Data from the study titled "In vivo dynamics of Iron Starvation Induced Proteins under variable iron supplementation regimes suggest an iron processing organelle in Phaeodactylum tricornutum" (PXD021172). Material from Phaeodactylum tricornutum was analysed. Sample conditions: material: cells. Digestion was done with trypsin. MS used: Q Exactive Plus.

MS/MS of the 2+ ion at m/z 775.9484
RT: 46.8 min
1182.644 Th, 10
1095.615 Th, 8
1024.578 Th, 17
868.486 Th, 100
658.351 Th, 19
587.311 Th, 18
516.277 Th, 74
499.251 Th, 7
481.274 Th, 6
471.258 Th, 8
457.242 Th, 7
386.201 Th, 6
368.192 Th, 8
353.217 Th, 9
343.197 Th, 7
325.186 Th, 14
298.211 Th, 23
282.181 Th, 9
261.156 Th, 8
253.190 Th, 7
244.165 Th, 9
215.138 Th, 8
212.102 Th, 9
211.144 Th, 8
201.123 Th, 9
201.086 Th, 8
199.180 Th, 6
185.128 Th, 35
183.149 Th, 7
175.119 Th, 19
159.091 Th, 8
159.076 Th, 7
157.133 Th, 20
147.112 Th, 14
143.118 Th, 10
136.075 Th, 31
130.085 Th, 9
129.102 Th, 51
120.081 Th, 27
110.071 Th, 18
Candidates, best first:
1. ALIASAGVPIAAPSANK, probability 0.99
PTMs: none
Molecular formula: C69H119N19O21
Backbone bonds with an ion: 11 of 16
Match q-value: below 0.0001
Source protein: Threonylcarbamoyl-AMP synthase (PTTT1_LOCUS51910, A0A8J9TZ94)
Organism: Phaeodactylum tricornutum
Precursor neutral mass: 1549.882 Da
Peak assignments: 129.102 [y1-H2O], 130.085 [y1-NH3], 147.112 [y1], 157.133 [a2], 159.076 [internal AS], 183.149 [internal PI-CO], 185.128 [b2], 211.144 [internal PI], 261.156 [y2], 282.181 [internal PIA], 298.211 [b3], 325.186 [internal AGVP], 343.197 [internal IASA], 353.217 [internal PIAA], 499.251 [y5-NH3], 516.277 [y5], 587.311 [y6], 658.351 [y7], 868.486 [y9], 1024.578 [y11], 1095.615 [y12], 1182.644 [y13]